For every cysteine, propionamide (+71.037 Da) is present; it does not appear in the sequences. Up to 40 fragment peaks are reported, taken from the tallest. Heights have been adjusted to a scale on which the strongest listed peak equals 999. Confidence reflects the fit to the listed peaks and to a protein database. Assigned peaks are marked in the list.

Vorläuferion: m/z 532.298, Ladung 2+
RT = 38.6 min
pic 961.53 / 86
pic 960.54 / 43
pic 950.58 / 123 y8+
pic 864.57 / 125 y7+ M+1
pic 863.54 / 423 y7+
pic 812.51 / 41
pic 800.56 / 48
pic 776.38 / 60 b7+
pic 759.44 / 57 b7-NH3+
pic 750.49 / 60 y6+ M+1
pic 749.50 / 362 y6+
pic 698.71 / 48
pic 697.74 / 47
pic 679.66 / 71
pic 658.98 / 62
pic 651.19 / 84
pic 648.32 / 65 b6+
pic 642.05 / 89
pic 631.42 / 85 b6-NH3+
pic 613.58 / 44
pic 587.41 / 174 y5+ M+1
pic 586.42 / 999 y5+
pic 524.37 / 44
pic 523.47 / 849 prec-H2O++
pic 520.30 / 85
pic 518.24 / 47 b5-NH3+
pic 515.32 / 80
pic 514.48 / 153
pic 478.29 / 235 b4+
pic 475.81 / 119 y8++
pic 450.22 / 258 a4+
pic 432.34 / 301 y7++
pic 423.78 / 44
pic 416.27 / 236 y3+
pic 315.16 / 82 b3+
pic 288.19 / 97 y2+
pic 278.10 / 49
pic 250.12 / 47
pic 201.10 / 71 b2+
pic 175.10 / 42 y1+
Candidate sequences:
  LSNYGLQLR 99%
Share of listed intensity explained: 81%; Cleavages seen: 7 of 8; Measured neutral mass: 1062.581 Da; Residues the ladder does not order: G5-L6

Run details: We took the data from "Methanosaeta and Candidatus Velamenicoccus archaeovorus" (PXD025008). The sample: run type: fraction series; organism: Methanosaeta and Candidatus Velamenicoccus archaeovorus (enrichment culture); material: cells; medium: methanogenic medium with limonene as carbon source; extract: 10 000 S pellet (10kS cells); fraction: gel slice 10. For digestion, trypsin was used. Mass spectrometer LTQ Orbitrap Velos, fragmentation CID. Fragments were measured at unit resolution, so match them within 0.5 m/z.